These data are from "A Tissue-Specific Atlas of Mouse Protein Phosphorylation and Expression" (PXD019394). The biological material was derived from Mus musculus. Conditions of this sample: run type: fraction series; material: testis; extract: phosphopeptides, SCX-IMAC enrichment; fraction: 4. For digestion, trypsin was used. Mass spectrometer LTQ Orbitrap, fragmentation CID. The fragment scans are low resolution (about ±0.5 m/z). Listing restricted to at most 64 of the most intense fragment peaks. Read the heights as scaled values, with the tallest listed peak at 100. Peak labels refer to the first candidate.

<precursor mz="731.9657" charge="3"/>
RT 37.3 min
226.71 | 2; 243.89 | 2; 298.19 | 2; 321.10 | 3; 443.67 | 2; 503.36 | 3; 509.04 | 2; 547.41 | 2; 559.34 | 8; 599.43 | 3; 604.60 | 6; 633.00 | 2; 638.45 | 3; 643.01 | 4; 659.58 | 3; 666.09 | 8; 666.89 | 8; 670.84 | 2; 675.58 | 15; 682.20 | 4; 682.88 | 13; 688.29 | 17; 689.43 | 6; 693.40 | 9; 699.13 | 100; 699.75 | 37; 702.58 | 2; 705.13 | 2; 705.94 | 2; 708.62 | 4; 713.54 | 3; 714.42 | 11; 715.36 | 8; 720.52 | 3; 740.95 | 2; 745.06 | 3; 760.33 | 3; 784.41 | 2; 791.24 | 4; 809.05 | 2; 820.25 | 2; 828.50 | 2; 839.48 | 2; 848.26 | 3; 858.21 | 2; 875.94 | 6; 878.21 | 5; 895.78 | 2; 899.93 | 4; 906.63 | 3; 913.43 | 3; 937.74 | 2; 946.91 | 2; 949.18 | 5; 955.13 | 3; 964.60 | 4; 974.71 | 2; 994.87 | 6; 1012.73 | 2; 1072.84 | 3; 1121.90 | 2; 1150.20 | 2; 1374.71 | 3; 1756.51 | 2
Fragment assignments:
y3 321.10
y7 791.24
y8 906.63
y13^2 745.06
y15^2 878.21
y16^2 913.43
y17^2 949.18
y19^3 708.62
b3 298.19
y12-H3PO4^2 638.45
y17-H3PO4^2 899.93
y18-H3PO4^2 964.60
b7-H2O 688.29
b13-H2O^2 693.40
precursor-H3PO4^3 699.13
b7-H2O 13C 689.43
Top hit: APEAAVS(ph)DDGKS(ph)DDELLSSK (medium); else APEAAVS(ph)DDGKSDDELLS(ph)SK (very low); else APEAAVS(ph)DDGKSDDELLSS(ph)K (very low)
Positional isomers that this scan does not fully resolve.
Taxon: Mus musculus | Measured neutral mass: 2192.875 Da